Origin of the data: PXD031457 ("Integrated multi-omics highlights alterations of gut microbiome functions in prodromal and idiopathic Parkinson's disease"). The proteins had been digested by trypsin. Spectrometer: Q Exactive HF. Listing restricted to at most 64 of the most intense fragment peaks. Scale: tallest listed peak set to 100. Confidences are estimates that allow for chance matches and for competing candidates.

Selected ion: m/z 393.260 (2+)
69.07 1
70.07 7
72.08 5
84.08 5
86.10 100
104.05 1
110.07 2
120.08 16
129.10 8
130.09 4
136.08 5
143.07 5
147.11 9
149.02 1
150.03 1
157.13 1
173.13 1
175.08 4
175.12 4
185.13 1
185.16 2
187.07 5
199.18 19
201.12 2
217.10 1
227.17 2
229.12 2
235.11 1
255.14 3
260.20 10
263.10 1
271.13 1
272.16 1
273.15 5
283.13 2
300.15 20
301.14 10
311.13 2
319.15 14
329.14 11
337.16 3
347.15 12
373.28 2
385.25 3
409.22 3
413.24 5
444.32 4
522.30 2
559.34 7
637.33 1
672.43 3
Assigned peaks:
y1 147.11
y2 260.20
y3 373.28
y4 444.32
y5 559.34
y6 672.43
b2 227.17
b4 413.24
y1-H2O 129.10
y1-NH3 130.09
a2 199.18
a4 385.25
internal AI-CO 157.13
internal AI 185.13
internal DA 187.07
internal LD-CO 201.12
internal LD 229.12
internal LDA 300.15
imm K-NH3 84.08
imm L/I 86.10
Top hit: ILDAILK
ID confidence: weak, 55%
Could also be: LLDALIK (very weak, 15%); LIDAILK (very weak, 15%)
These differ only by I and L, which have the same mass.